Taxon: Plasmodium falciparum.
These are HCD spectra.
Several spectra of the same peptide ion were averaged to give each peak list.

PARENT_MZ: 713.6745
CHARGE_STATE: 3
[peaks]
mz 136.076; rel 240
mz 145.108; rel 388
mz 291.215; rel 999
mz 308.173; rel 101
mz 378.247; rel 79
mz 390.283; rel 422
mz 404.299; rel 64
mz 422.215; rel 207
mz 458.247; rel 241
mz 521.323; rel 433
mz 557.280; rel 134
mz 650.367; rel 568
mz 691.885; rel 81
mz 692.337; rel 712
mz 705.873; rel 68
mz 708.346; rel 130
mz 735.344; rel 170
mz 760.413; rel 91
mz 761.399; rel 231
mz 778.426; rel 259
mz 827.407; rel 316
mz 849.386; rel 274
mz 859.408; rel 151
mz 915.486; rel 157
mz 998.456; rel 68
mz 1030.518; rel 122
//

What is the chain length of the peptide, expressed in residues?
Its length is 15 residues.

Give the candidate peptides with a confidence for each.
1) [iTRAQ4plex]-YNPSENIM[Oxidation]DHQEMVK[iTRAQ4plex] | 99%

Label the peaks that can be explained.
imm(Y): 136.076
tag ion: 145.108
y1: 291.215
b1: 308.173
y2: 390.283
b2: 422.215
y6++: 458.247
y3: 521.323
y4: 650.367
precursor-CH4SO+++: 692.337
b5: 735.344
y5-H2O: 760.413
y5-NH3: 761.399
y5: 778.426
y13-CH4SO++: 827.407
b6: 849.386
y13++: 859.408
y6: 915.486
y7: 1030.518

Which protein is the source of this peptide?
Surface protein P113 (P113, Q8ILP3), residues 487 to 501.

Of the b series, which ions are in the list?
b1, b2, b5 and b6.

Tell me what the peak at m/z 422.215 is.
m/z 422.215 represents b2, namely the first 2 residues (YN), charge 1+.

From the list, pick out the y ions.
y1, y2, y3, y4, y5, y6, y7 and y13.